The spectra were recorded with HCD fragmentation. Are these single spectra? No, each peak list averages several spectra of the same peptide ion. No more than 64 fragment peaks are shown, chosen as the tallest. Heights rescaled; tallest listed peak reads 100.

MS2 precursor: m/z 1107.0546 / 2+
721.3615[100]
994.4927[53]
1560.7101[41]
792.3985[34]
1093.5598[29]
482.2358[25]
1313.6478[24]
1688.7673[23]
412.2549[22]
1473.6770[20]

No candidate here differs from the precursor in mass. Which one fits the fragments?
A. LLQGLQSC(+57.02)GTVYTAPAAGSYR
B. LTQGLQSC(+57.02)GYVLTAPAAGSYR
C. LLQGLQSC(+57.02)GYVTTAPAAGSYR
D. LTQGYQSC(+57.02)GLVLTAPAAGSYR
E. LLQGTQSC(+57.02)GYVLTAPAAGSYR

C

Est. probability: 0.99
Explained peaks: 482.2358: y4, 721.3615: y7, 792.3985: y8, 994.4927: y10, 1093.5598: y11, 1313.6478: y13, 1473.6770: y14, 1560.7101: y15, 1688.7673: y16, 412.2549: b4